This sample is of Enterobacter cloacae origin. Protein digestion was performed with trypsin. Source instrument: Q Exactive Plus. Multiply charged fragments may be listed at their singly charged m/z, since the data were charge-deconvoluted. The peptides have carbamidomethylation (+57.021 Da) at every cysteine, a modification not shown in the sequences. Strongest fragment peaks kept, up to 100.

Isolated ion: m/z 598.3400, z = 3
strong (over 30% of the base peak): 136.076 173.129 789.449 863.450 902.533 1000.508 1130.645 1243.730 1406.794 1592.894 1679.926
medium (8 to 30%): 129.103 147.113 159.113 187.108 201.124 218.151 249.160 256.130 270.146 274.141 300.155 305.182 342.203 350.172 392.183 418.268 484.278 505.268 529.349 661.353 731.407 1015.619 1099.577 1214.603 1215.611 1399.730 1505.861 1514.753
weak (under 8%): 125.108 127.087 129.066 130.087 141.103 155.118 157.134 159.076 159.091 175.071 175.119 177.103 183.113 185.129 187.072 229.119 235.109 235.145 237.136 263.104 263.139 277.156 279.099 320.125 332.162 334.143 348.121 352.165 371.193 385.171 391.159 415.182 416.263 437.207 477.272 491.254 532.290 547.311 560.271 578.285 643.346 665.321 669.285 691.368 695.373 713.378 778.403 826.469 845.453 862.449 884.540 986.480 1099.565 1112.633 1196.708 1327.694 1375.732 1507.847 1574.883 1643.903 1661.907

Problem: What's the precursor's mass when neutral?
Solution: 1791.998 Da, found by subtracting 1.00728 from the m/z and multiplying the difference by 3.

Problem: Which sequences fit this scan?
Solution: LSSVYLDILKNELSAK
Estimated probability: 99%

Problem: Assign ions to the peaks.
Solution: 1406.79 is y12, 1130.65 is y10, 1243.73 is y11, 1679.93 is y15, 136.08 is Y immonium, 1592.89 is y14, 902.53 is y8, 789.45 is y7, 173.13 is a2, 1015.62 is y9, 201.12 is b2, 392.18 is internal-YLD, 661.35 is y6, 159.11 is internal-SV-28, 1505.86 is y13, 305.18 is y3, 129.10 is y1-18, 256.13 is internal-SSV-18, 350.17 is internal-SVY, 270.15 is b3-18, 147.11 is y1, 249.16 is internal-YL-28, 342.20 is internal-LDI, 418.27 is y4, 274.14 is internal-SSV, 187.11 is internal-SV, 505.27 is internal-YLDI, 218.15 is y2, 229.12 is internal-LD, 643.35 is y6-18, 183.11 is b2-18, 263.14 is internal-VY, 1661.91 is y15-18, 277.16 is internal-YL, 130.09 is y1-17, 235.15 is internal-VY-28, 547.31 is y5, 437.21 is internal-SSVY, 1112.63 is y10-18, 491.25 is internal-VYLD, 332.16 is internal-SVY-18, 778.40 is b7, 1574.88 is y14-18, 159.08 is internal-SA, 175.07 is internal-SS

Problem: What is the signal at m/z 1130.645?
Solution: The peak at m/z 1130.645 comes from y10, that is, the last 10 residues (DILKNELSAK), charge 1+.

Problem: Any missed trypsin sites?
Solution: 1, C-terminal to K10.

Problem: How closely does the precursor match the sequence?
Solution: Expected m/z 598.3400; deviation 0.0 ppm.

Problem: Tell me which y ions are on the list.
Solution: y1, y2, y3, y4, y5, y6, y7, y8, y9, y10, y11, y12, y13, y14 and y15.